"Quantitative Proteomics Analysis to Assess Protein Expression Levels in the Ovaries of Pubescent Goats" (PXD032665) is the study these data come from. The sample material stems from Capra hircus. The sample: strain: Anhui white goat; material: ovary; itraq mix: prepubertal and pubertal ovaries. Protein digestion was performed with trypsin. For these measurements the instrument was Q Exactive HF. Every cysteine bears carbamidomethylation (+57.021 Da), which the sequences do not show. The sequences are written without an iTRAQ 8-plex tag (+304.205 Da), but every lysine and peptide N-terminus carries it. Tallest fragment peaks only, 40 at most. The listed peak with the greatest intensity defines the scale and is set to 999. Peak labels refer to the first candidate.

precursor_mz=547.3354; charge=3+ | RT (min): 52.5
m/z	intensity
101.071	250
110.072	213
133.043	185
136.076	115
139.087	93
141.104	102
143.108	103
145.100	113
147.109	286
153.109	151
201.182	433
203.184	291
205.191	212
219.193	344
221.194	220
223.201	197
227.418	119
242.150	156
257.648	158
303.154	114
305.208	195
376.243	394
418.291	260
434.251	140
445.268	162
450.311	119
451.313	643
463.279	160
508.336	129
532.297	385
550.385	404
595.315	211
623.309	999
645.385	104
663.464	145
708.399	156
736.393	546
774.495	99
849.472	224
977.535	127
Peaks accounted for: 451.313 -> y1 +K; 550.385 -> y2 +V; 663.464 -> y3 +L; 376.243 -> b1 +A; 463.279 -> b2 +S; 623.309 -> b3 +C; 736.393 -> b4 +I; 849.472 -> b5 +L; 977.535 -> b6 +Q; 774.495 -> y4-17; 445.268 -> b2-18; 595.315 -> a3; 708.399 -> a4; 242.150 -> int LQ; 101.071 -> imm Q; 133.043 -> imm C(cam); 305.208 -> intact tag
Best match: ASCILQLVK
Certainty: very high, 99%
Monoisotopic mass: 1638.9952 Da | Precursor mass error: -6.6 ppm | Intensity explained: 53% | Bonds covered: 8 of 8 | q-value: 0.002 | Neutral mass: 1638.984 Da